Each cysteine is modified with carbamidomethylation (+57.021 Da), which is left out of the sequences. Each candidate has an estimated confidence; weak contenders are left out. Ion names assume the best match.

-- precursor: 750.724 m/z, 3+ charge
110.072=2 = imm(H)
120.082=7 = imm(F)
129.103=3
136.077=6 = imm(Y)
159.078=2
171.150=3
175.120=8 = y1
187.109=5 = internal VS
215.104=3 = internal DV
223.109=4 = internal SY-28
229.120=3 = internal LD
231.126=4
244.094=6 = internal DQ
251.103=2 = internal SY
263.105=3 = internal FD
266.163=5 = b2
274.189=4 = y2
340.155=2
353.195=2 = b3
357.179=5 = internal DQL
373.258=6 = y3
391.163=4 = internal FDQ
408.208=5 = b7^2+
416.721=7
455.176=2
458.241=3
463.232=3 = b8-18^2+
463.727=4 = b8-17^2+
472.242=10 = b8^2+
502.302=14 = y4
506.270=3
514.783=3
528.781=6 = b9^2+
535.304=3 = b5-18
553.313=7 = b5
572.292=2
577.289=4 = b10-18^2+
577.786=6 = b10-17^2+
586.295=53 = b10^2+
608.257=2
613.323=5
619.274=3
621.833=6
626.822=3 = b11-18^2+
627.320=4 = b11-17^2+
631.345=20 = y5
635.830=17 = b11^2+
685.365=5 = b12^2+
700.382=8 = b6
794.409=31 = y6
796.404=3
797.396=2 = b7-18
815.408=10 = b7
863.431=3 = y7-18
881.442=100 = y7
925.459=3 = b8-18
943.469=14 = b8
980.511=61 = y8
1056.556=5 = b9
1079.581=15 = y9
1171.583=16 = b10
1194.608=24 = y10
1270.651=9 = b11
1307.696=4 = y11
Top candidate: KHSSIFDQLDVVSYEEVVR
Assignment confidence: 0.99
Close rivals: none
Theoretical neutral mass: 2249.1328 Da
Explained intensity: 91%
Backbone bonds with an ion: 16 of 18
From protein: 55 kDa erythrocyte membrane protein (MPP1, Q00013)
Measured neutral mass: 2249.150 Da

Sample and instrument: Species: Homo sapiens. Fragmented by HCD.